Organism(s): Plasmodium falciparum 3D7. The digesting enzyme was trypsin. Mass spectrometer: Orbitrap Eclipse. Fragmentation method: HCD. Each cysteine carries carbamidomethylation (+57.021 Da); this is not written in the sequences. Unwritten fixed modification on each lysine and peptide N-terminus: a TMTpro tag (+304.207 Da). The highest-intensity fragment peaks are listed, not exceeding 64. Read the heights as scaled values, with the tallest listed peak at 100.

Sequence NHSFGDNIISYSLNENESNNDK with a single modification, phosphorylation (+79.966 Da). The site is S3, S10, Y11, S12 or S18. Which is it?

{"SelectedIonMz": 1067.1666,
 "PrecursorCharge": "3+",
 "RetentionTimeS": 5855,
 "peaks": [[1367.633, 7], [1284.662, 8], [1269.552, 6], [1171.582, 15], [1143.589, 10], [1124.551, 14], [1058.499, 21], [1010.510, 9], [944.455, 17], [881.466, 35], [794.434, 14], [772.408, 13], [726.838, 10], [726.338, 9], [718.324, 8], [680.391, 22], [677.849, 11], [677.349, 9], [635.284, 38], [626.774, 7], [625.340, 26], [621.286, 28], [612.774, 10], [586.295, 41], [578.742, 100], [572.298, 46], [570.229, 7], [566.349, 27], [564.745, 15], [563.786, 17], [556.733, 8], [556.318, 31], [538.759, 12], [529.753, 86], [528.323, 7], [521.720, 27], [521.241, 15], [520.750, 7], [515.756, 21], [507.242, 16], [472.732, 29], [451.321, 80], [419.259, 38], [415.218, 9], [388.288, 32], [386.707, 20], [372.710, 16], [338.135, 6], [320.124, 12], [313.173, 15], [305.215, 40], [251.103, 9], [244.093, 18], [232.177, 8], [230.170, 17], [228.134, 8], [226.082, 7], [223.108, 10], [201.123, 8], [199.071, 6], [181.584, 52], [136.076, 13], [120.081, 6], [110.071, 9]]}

The modification is placed on S3, which gives NHS[Phospho]FGDNIISYSLNENESNNDK. Take b6(2+) at 521.720, b7(2+) at 578.742 and b8(2+) at 635.284: this evidence fits S3 and not S10. A modification at S3 accounts for b6(2+) at 521.720, b7(2+) at 578.742 and b8(2+) at 635.284, whereas one at Y11 does not. Fits S3, not S12: b6(2+) at 521.720, b7(2+) at 578.742 and b8(2+) at 635.284.

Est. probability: 0.99
Marked peaks: 110.071 immonium H | 120.081 immonium F | 136.076 immonium Y | 201.123 int(IS) | 223.108 int(SY-CO) | 226.082 int(NE-H2O) | 228.134 int(NI) | 244.093 int(NE) | 251.103 int(SY) | 305.215 intact tag | 313.173 b3-H3PO4(2+) | 320.124 int(FGD) | 338.135 int(SYS) | 386.707 b4-H3PO4(2+) | 415.218 b5-H3PO4(2+) | 419.259 b1 | 451.321 y1 | 472.732 b6-H3PO4(2+) | 521.720 b6(2+) | 528.323 a2 | 529.753 b7-H3PO4(2+) | 556.318 b2 | 566.349 y2 | 570.229 b7-NH3(2+) | 578.742 b7(2+) | 586.295 b8-H3PO4(2+) | 625.340 b3-H3PO4 | 626.774 b8-NH3(2+) | 635.284 b8(2+) | 680.391 y3 | 726.338 b10-H2O(2+) | 726.838 b10-H2O(2+) iso1 | 772.408 b4-H3PO4 | 794.434 y4 | 881.466 y5 | 944.455 b6-H3PO4 | 1010.510 y6 | 1058.499 b7-H3PO4 | 1124.551 y7 | 1171.582 b8-H3PO4 | 1269.552 b8 | 1284.662 b9-H3PO4 | 1367.633 y9